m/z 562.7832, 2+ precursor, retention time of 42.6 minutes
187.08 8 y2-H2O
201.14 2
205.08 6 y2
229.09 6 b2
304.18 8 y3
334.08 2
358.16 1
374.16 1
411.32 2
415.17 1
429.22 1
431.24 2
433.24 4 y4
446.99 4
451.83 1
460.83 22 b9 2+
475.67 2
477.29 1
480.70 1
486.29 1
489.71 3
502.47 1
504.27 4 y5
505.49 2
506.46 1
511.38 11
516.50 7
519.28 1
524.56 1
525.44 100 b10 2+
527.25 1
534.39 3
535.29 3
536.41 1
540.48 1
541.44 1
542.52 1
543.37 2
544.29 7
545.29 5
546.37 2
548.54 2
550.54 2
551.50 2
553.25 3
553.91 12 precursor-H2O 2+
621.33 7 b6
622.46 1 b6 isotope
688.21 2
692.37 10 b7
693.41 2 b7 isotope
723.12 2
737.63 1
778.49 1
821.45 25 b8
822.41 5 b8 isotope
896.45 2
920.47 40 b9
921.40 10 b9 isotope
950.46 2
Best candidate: DLAHLAAEVEG, 99%
PTMs: none | Chemical formula: C48H77N13O18 | Calculated mass: 1123.5510 Da | Precursor error: +0.8 ppm | Explained intensity: 74% | Bonds covered: 6 of 10 | Neutral mass: 1123.552 Da | Stretches of unproven order: D1-L2, A3-A6

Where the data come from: Sample conditions: run type: standard; material: synthetic tryptic peptide pool. Data were collected with CID fragmentation on Orbitrap Fusion ETD. The fragment scans are low resolution (about ±0.5 m/z). No biological sample was used; the peptides were synthesised.